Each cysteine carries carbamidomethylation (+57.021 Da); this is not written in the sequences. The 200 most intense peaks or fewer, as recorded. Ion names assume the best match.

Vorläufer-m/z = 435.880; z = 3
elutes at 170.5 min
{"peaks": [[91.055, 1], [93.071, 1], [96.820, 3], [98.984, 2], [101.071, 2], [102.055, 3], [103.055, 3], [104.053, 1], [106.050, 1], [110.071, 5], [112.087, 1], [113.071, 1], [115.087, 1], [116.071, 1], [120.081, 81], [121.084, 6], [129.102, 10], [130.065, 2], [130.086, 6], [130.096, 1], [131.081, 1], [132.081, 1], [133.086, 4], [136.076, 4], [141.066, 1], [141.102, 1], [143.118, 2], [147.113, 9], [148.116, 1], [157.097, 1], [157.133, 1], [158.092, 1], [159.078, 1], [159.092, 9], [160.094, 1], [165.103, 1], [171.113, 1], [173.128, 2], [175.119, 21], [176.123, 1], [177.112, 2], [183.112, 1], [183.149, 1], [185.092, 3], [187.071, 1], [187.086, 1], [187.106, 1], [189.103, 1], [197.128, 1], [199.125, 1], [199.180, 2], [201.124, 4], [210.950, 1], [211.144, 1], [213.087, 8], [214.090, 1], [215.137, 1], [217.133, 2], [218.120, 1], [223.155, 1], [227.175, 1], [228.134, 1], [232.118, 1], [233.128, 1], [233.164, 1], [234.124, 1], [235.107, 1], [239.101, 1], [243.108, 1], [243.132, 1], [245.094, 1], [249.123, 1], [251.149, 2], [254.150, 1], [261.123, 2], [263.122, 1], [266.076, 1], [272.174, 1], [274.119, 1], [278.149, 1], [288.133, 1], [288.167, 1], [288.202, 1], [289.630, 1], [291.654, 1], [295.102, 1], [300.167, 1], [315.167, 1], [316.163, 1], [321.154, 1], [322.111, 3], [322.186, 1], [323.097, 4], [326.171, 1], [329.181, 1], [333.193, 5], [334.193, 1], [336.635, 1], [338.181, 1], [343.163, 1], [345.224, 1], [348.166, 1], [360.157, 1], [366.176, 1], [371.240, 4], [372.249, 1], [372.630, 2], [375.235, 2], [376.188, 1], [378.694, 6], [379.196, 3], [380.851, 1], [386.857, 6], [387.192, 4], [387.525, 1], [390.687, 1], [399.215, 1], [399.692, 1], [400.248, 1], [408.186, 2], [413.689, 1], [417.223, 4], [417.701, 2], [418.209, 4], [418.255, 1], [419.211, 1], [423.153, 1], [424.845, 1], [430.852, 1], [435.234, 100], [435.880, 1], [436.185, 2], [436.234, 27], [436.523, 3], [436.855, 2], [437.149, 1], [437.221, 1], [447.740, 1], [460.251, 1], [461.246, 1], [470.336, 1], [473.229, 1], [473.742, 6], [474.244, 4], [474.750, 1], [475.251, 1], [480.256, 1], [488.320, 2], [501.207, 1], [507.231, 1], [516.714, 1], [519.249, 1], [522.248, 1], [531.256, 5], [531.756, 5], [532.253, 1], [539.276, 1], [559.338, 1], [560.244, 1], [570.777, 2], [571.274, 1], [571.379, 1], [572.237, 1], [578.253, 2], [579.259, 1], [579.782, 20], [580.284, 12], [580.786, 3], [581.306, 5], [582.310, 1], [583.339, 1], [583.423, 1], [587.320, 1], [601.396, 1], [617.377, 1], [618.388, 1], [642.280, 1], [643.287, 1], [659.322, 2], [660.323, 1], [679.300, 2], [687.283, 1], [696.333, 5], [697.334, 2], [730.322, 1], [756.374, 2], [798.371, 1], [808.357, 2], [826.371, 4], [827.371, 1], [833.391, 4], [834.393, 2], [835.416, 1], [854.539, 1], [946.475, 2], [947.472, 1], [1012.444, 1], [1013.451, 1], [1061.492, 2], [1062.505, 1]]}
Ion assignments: 120.081 [Imm-F], 579.782 [y9++], 580.284 [y9++ iso1], 129.102 [y1-H2O], 159.092 [Imm-W], 147.113 [y1], 213.087 [int. PD], 386.857 [y9+++], 121.084 [Imm-F iso1], 130.086 [y1-NH3], 473.742 [y7++], 531.256 [y8++], 696.333 [y5], 110.071 [Imm-H], 333.193 [y2], 581.306 [y4], 531.756 [y8++ iso1], 833.391 [y6], 474.244 [y7++ iso1], 387.192 [y9+++ iso1], 826.371 [b7], 580.786 [y9++ iso2], 185.092 [int. PD-CO], 251.149 [int. LH], 946.475 [y7], 570.777 [y9-H2O++], 697.334 [y5 iso1], 217.133 [a2], 679.300 [y5-NH3], 578.253 [int. PDLHD], 808.357 [b7-H2O], 834.393 [y6 iso1], 1061.492 [y8], 326.171 [int. PDL], 1062.505 [y8 iso1], 571.274 [y9-H2O++ iso1], 366.176 [int. DLH], 827.371 [b7 iso1], 532.253 [y8++ iso2], 480.256 [y3], 522.248 [y8-H2O++], 360.157 [b3], 249.123 [int. TF], 947.472 [y7 iso1], 316.163 [y2-NH3], 387.525 [y9+++ iso2], 160.094 [Imm-W iso1], 214.090 [int. PD iso1], 232.118 [y3-NH3++], 582.310 [y4 iso1], 501.207 [int. HDTF], 798.371 [a7], 435.880 [p+++], 413.689 [b7++], 579.259 [int. PDLHD iso1], 148.116 [y1 iso1], 223.155 [int. LH-CO]
Candidate sequences:
1. FPDLHDTFWK - 0.99
PTMs: none | Share of listed intensity explained: 46% | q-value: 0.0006 | Precursor neutral mass: 1304.618 Da | Cleavage: one end was not made by the enzyme | Order not fixed by the main ion series: none

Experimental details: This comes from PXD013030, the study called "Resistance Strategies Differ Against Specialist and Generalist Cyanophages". The sample: organism: Synechococcus; treatment: uninfected. Protein cleavage by trypsin. How were the spectra acquired? On Q Exactive, using HCD.